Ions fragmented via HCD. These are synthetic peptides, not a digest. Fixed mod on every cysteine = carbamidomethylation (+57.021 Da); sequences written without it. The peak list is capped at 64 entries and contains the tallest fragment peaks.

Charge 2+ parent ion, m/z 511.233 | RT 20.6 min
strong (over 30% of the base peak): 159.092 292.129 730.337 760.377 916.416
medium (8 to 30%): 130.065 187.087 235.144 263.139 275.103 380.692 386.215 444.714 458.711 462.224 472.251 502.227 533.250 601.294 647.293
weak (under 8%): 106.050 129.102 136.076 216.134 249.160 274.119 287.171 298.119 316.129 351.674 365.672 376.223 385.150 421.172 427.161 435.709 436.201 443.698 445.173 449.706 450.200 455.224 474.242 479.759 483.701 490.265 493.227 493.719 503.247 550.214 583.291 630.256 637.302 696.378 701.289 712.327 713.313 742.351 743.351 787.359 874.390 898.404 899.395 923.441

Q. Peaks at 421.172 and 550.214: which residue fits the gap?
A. Gap: 129.042 | Match: glutamate (E) | Residue mass: 129.043

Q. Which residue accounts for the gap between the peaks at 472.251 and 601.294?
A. The two peaks differ by 129.043; this matches glutamate (E), residue mass 129.043.

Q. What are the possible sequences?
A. KSAGQEEWS
Confidence: confident

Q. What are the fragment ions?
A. b7 at 730.337, imm W at 159.092, y2 at 292.129, b8 at 916.416, b8++ at 458.711, parent-H2O++ at 502.227, b6 at 601.294, b5 at 472.251, b7-H2O at 712.327, b8-NH3++ at 450.200, b8-H2O++ at 449.706, b7++ at 365.672, b7-NH3 at 713.313, y1 at 106.050, b8-H2O at 898.404, b5-NH3 at 455.224, b3 at 287.171, y4 at 550.214, b8-NH3 at 899.395, int EW-H2O at 298.119, y3 at 421.172, b2 at 216.134, y2-H2O at 274.119, int EEW-H2O at 427.161, int EW at 316.129, int EEW at 445.173

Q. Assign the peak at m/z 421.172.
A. The signal at m/z 421.172 corresponds to y3, namely the last 3 residues (EWS), charge 1+.

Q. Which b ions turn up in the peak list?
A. b2, b3, b5, b6, b7 and b8.

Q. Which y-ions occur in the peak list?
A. y1, y2, y3 and y4.